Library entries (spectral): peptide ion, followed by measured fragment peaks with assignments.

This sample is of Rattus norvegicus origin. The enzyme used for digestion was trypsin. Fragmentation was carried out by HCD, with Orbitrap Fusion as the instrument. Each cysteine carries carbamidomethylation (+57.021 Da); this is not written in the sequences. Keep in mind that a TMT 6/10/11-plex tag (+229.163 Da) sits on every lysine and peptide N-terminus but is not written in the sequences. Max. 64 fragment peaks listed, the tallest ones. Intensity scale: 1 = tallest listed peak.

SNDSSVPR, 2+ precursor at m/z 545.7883
-----
Masse 140.0817, Int. 0.032;
Masse 158.0923, Int. 0.046 "y_1-NH3";
Masse 173.1496, Int. 0.025;
Masse 175.1189, Int. 0.198 "y_1";
Masse 176.1595, Int. 0.019;
Masse 186.1526, Int. 0.021;
Masse 188.1596, Int. 0.015;
Masse 230.1702, Int. 0.162 "intact tag";
Masse 248.1807, Int. 0.079;
Masse 255.1451, Int. 0.146 "y_2-NH3";
Masse 272.1718, Int. 0.127 "y_2";
Masse 303.2230, Int. 0.015;
Masse 331.2185, Int. 0.018;
Masse 351.6665, Int. 0.018;
Masse 376.2767, Int. 0.028;
Masse 409.2446, Int. 0.032;
Masse 431.2458, Int. 0.021 "b_2";
Masse 445.2516, Int. 0.041;
Masse 445.2980, Int. 0.025;
Masse 458.2718, Int. 0.015 "y_4";
Masse 480.2820, Int. 0.023;
Masse 488.2845, Int. 0.019;
Masse 501.2912, Int. 0.045;
Masse 501.7848, Int. 0.067;
Masse 509.7964, Int. 0.067;
Masse 510.2976, Int. 1.000;
Masse 513.2791, Int. 0.015;
Masse 515.2958, Int. 0.020;
Masse 522.7841, Int. 0.014;
Masse 523.2874, Int. 0.351;
Masse 524.3004, Int. 0.015;
Masse 530.7822, Int. 0.014;
Masse 536.7840, Int. 0.047 "p-H2O++";
Masse 537.2766, Int. 0.025 "p-NH3++";
Masse 574.2943, Int. 0.028;
Masse 632.3584, Int. 0.017;
Masse 633.3046, Int. 0.052 "b_4";
Masse 660.3305, Int. 0.017 "y_6";
Masse 689.3790, Int. 0.027;
Masse 692.3438, Int. 0.048 "a_5";
Masse 702.3261, Int. 0.041 "b_5-H2O";
Masse 720.3367, Int. 0.164 "b_5";
Masse 738.3956, Int. 0.015;
Masse 745.4013, Int. 0.016;
Masse 746.4073, Int. 0.020;
Masse 772.3882, Int. 0.022;
Masse 774.3770, Int. 0.019 "y_7";
Masse 790.4243, Int. 0.034;
Masse 791.4103, Int. 0.050 "a_6";
Masse 801.3946, Int. 0.017 "b_6-H2O";
Masse 816.4084, Int. 0.014;
Masse 819.4049, Int. 0.075 "b_6";
Masse 847.4479, Int. 0.020;
Masse 861.4075, Int. 0.025;
Masse 861.4607, Int. 0.060;
Masse 862.4610, Int. 0.061;
Masse 864.4697, Int. 0.071;
Masse 887.4396, Int. 0.026;
Masse 890.4513, Int. 0.023;
Masse 891.4468, Int. 0.023;
Masse 932.4466, Int. 0.092;
Masse 933.4437, Int. 0.098;
Masse 935.4576, Int. 0.051;
Masse 936.4540, Int. 0.057
-----
Estimated probability: 99%

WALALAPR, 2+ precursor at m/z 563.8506
-----
Masse 120.0806, Int. 0.044;
Masse 136.0755, Int. 0.058;
Masse 140.0817, Int. 0.107;
Masse 157.1334, Int. 0.037 "internal AL-CO";
Masse 158.0923, Int. 0.090 "y_1-NH3";
Masse 159.0916, Int. 0.097 "immonium W";
Masse 173.1495, Int. 0.060;
Masse 175.1188, Int. 0.194 "y_1";
Masse 176.1596, Int. 0.047;
Masse 185.1283, Int. 0.042 "internal AL";
Masse 186.1528, Int. 0.059;
Masse 188.1595, Int. 0.062;
Masse 212.1392, Int. 0.071;
Masse 230.1502, Int. 0.030;
Masse 230.1701, Int. 0.793 "intact tag";
Masse 230.1763, Int. 0.045;
Masse 248.1807, Int. 0.238;
Masse 255.1451, Int. 0.572 "y_2-NH3";
Masse 256.1655, Int. 0.086 "internal ALA";
Masse 258.1237, Int. 0.041;
Masse 272.1717, Int. 0.215 "y_2";
Masse 312.1341, Int. 0.032;
Masse 315.2594, Int. 0.030;
Masse 326.1829, Int. 0.129 "y_3-NH3";
Masse 327.2029, Int. 0.037;
Masse 343.2089, Int. 0.096 "y_3";
Masse 343.2546, Int. 0.095;
Masse 365.2392, Int. 0.134;
Masse 369.2500, Int. 0.065 "internal ALAL";
Masse 376.2765, Int. 0.080;
Masse 388.2551, Int. 0.148 "a_1";
Masse 397.2233, Int. 0.029;
Masse 400.2760, Int. 0.029;
Masse 416.2501, Int. 0.221 "b_1";
Masse 433.2973, Int. 0.033;
Masse 442.2455, Int. 0.035;
Masse 456.2930, Int. 0.076 "y_4";
Masse 459.2918, Int. 0.046 "a_2";
Masse 459.3136, Int. 0.066;
Masse 473.3283, Int. 0.029;
Masse 486.2849, Int. 0.029;
Masse 487.2872, Int. 0.386 "b_2";
Masse 510.3063, Int. 0.037 "y_5-NH3";
Masse 513.2817, Int. 0.034;
Masse 513.3594, Int. 0.032;
Masse 527.3307, Int. 0.116 "y_5";
Masse 570.3820, Int. 0.034;
Masse 572.3763, Int. 0.053 "a_3";
Masse 600.3713, Int. 0.514 "b_3";
Masse 602.3391, Int. 0.035;
Masse 640.4142, Int. 0.134 "y_6";
Masse 643.4130, Int. 0.061 "a_4";
Masse 671.4086, Int. 1.000 "b_4";
Masse 711.4512, Int. 0.400 "y_7";
Masse 756.4969, Int. 0.048 "a_5";
Masse 784.4921, Int. 0.465 "b_5";
Masse 855.5292, Int. 0.197 "b_6";
Masse 897.5302, Int. 0.255;
Masse 951.5392, Int. 0.047;
Masse 954.5513, Int. 0.043;
Masse 968.5672, Int. 0.506;
Masse 969.5665, Int. 0.543;
Masse 971.5771, Int. 0.399;
Masse 972.5743, Int. 0.407
-----
Estimated probability: 99%